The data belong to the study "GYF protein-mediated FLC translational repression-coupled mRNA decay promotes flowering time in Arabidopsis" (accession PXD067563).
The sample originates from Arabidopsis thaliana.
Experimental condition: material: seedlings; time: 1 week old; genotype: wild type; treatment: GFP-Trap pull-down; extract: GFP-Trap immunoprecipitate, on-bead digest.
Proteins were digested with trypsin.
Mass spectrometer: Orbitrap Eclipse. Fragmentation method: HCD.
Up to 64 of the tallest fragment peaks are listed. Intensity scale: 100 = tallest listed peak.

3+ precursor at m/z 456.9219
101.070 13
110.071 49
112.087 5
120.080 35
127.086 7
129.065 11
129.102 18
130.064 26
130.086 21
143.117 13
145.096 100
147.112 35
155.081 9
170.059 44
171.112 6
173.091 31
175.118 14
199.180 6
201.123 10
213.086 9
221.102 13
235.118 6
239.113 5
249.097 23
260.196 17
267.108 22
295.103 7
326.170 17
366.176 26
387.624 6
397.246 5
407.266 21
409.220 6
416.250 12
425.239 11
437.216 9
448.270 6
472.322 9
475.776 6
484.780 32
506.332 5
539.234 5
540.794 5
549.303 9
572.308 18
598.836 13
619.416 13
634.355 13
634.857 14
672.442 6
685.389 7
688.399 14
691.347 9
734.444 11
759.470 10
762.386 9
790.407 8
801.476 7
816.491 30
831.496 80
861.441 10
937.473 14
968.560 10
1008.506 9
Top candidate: TAVEHPDIVFLK
ID confidence: 0.99
Other contenders: none
Modified residues: none; Elemental formula: C64H101N15O18; Theoretical neutral mass: 1367.7449 Da; Matched intensity: 69%; Bonds covered: 11 of 11; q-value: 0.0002; Precursor neutral mass: 1367.744 Da
Ion assignments:
y1 +K	147.112
y2 +L	260.196
y3 +F	407.266
y4 +V	506.332
y5 +I	619.416
y6 +D	734.444
y7 +P	831.496
y7^2	416.250
y8 +H	968.560
y8^2	484.780
y9^2 +E	549.303
y10^2 +V	598.836
y11^2 +A	634.355
b2 +TA	173.091
y1-18	129.102
y1-17	130.086
y8-18^2	475.776
y9-17^2	540.794
b2-18	155.081
a2	145.096
internal-AV-28	143.117
internal-AV	171.112
internal-PD	213.086
internal-HP	235.118
internal-EH-28	239.113
internal-EH-18	249.097
internal-EH	267.108
internal-PDI	326.170
internal-VEH	366.176
internal-PDIV	425.239
internal-AVEH	437.216
internal-PDIVF	572.308
internal-PDIVFL	685.389
imm(H)	110.071
imm(F)	120.080
y11^2 13C	634.857